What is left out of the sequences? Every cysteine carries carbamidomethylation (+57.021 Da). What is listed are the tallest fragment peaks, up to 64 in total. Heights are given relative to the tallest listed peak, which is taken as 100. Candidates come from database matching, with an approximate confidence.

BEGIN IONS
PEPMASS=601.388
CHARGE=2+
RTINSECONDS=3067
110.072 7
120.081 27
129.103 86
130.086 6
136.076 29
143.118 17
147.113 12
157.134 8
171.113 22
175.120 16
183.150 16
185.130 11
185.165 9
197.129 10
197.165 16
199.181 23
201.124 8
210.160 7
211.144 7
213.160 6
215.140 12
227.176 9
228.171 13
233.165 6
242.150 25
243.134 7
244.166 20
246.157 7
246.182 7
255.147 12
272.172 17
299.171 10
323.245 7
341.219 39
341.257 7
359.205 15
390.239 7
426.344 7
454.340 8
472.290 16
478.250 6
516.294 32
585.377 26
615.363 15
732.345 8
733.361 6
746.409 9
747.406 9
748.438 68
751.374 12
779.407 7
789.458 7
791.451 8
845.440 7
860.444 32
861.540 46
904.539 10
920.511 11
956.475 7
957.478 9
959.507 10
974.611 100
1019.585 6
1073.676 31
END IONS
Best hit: KVLLYLLSPR
Confidence: 0.99
Other candidates: -
Modified residues: none | Bonds covered: 9 of 9 | Source protein: Pumilio homolog 3 (PUM3, Q15397) | Neutral mass: 1200.761 Da | Order taken from the database: none
Marked peaks:
175.120  y1
272.172  y2
359.205  y3
472.290  y4
585.377  y5
748.438  y6
974.611  y8
1073.676  y9
228.171  b2
341.257  b3
454.340  b4
255.147  y2-NH3
210.160  b2-H2O
211.144  b2-NH3
323.245  b3-H2O
426.344  a4
390.239  internal LLY
136.076  Imm-Y

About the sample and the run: The sample material stems from Homo sapiens. Protein cleavage by trypsin. Precursors were fragmented using HCD.